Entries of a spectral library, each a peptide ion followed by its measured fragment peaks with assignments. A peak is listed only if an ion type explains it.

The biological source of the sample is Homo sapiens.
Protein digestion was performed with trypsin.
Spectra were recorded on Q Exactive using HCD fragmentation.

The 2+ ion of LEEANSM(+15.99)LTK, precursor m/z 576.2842
<peaks>
1. 84.044 6 (imm E-H2O)
2. 84.081 8 (imm K-NH3)
3. 86.097 96 (imm L/I)
4. 102.055 19 (imm E)
5. 129.102 12 (y1-H2O)
6. 130.086 10 (y1-NH3)
7. 147.112 18 (y1)
8. 215.139 100 (a2)
9. 231.096 2 (internal EE-CO)
10. 235.074 2 (internal SM(+15.99))
11. 241.081 6 (internal EE-H2O)
12. 243.133 62 (b2)
13. 248.161 13 (y2)
14. 259.092 5 (internal EE)
15. 261.124 2 (internal M(+15.99)L)
16. 349.115 2 (internal NSM(+15.99))
17. 361.245 9 (y3)
18. 372.176 8 (b3)
19. 444.282 3 (y4-CH4SO)
20. 508.279 8 (y4)
21. 531.314 6 (y5-CH4SO)
22. 595.312 12 (y5)
23. 645.354 7 (y6-CH4SO)
24. 692.323 3 (y6-NH3)
25. 709.357 16 (y6)
26. 716.394 20 (y7-CH4SO)
27. 780.388 27 (y7)
28. 845.434 43 (y8-CH4SO)
29. 909.432 45 (y8)
30. 974.481 11 (y9-CH4SO)
31. 1020.460 3 (y9-H2O)
32. 1038.476 13 (y9)
</peaks>
Conf.: 99%

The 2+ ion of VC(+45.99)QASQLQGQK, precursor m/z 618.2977
<peaks>
1. 101.071 100 (imm Q)
2. 129.102 38 (y1-H2O)
3. 130.086 9 (y1-NH3)
4. 147.112 35 (y1)
5. 221.077 57 (a2)
6. 249.071 12 (b2)
7. 278.062 24 (internal C(+45.99)Q)
8. 329.183 10 (internal SQL)
9. 332.193 46 (y3)
10. 377.127 27 (b3)
11. 443.223 29 (y4-NH3)
12. 460.249 30 (y4)
13. 485.259 23 (y9-H2O²⁺)
14. 573.334 29 (y5)
15. 788.425 77 (y7)
16. 859.463 89 (y8)
17. 970.493 24 (y9-NH3)
18. 1136.509 13 (y10)
</peaks>
Conf.: 99%

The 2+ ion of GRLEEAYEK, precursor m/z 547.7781
<peaks>
1. 84.045 29 (imm E-H2O)
2. 84.081 95 (imm K-NH3)
3. 86.097 85 (imm L/I)
4. 102.055 46 (imm E)
5. 112.087 7 (imm R-NH3)
6. 129.102 97 (y1-H2O)
7. 130.086 79 (y1-NH3)
8. 136.076 100 (imm Y)
9. 147.112 97 (y1)
10. 197.103 12 (b2-NH3)
11. 214.129 8 (b2)
12. 258.146 49 (y2-H2O)
13. 276.156 24 (y2)
14. 456.254 18 (b4)
15. 538.763 8 (precursor-H2O²⁺)
16. 585.299 35 (b5)
17. 628.343 9 (a6)
18. 639.308 7 (y5)
19. 656.337 61 (b6)
20. 819.400 70 (b7)
21. 948.438 38 (b8)
</peaks>
Conf.: 99%